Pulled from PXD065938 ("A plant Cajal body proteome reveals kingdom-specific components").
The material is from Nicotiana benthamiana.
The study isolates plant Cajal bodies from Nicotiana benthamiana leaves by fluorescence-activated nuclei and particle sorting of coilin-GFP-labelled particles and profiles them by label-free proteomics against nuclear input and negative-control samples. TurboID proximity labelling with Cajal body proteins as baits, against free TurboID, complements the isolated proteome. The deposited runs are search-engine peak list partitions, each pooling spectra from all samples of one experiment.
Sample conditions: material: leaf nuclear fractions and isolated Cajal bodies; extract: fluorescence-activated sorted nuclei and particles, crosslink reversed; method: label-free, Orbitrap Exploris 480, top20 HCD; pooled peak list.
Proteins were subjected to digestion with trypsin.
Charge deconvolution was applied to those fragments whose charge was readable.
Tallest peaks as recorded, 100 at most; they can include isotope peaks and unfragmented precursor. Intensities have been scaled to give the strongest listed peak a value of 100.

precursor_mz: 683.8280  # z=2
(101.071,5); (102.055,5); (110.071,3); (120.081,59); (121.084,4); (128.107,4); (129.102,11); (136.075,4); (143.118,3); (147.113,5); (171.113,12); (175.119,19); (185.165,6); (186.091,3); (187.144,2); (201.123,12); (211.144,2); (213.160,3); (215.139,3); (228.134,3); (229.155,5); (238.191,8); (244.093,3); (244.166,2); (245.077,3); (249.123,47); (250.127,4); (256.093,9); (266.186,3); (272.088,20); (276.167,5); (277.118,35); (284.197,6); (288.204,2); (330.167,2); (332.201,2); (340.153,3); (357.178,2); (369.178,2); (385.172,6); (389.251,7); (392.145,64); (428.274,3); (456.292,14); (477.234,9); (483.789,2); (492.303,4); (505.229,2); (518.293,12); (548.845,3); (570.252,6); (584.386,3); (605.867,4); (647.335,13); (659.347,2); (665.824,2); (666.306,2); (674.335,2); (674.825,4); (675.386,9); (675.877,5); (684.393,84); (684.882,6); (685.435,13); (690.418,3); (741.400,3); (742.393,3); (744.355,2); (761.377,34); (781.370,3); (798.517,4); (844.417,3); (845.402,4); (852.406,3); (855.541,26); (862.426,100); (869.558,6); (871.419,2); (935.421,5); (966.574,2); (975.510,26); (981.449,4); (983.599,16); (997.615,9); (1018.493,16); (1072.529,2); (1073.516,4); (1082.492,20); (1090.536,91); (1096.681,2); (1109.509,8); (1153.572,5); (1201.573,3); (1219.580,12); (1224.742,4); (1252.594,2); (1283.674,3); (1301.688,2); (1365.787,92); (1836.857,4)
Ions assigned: 175.119 y1 | 276.167 y2 | 389.251 y3 | 518.293 y4 | 647.335 y5 | 761.377 y6 | 862.426 y7 | 975.510 y8 | 1090.536 y9 | 1219.580 y10 | 277.118 b2 | 392.145 b3 | 505.229 b4 | 744.355 y6-NH3 | 844.417 y7-H2O | 845.402 y7-NH3 | 1072.529 y9-H2O | 1073.516 y9-NH3 | 1201.573 y10-H2O | 249.123 a2 | 477.234 a4 | 674.825 parent-H2O++ | 187.144 internal-IT-CO | 215.139 internal-IT | 244.093 internal-NE | 245.077 internal-ED | 330.167 internal-DIT | 102.055 immonium E | 120.081 immonium F | 121.084 immonium F isotope | 250.127 a2 isotope
Best candidate: FEDITNEELTR, 99%
Elemental formula: C58H91N15O23 | Calculated monoisotopic mass: 1365.6412 Da | Error: +0.2 ppm | Matched intensity: 51% | Observed mass: 1365.641 Da | Residues whose order the peaks leave open: none